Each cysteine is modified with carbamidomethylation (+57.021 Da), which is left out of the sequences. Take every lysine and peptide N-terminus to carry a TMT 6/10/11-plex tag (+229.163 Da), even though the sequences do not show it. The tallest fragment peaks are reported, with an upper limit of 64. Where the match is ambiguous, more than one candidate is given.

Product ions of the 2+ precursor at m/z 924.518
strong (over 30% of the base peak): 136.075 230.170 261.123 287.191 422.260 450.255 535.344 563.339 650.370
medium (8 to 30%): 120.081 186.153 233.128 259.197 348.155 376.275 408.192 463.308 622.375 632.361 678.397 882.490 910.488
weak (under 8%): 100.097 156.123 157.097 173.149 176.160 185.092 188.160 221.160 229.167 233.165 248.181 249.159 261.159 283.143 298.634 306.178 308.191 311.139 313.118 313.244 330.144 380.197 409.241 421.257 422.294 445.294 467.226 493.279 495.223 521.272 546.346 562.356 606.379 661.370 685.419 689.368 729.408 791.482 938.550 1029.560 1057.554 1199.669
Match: GYISPYFINTSK - confident, 99%
Matched intensity: 89%
Cleavages seen: 9 of 11
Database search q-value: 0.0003
Species: Homo sapiens
Measured neutral mass: 1847.021 Da
Order not shown by the fragments: P5-Y6, N9-T10
Peak identities: 450.255: b(2), 230.170: cleaved tag, 422.260: a(2), 287.191: b(1), 650.370: b(4), 563.339: b(3), 261.123: internal-PY, 136.075: Imm-Y, 535.344: a(3), 233.128: internal-PY-CO, 376.275: y(1), 259.197: a(1), 463.308: y(2), 408.192: internal-PYF, 678.397: y(4), 910.488: b(6), 120.081: Imm-F, 622.375: a(4), 632.361: b(4)-H2O, 348.155: internal-SPY, 882.490: a(6), 185.092: internal-SP, 1029.560: a(7), 791.482: y(5), 157.097: internal-SP-CO, 233.165: internal-FI-CO, 1057.554: b(7), 661.370: y(4)-NH3, 283.143: internal-YF-CO, 938.550: y(6), 495.223: internal-SPYF, 330.144: internal-SPY-H2O, 521.272: internal-PYFI, 311.139: internal-YF, 546.346: y(3)-H2O, 445.294: y(2)-H2O, 261.159: internal-FI, 729.408: b(5)-H2O

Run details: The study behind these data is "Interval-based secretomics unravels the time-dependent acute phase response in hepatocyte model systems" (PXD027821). This one is from Homo sapiens. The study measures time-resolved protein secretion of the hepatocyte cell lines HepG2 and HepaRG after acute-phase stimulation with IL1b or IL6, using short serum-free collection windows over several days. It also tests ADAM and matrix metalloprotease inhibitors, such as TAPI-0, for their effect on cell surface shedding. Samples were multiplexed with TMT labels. Proteolytic enzyme: trypsin. Instrument of acquisition: Q Exactive.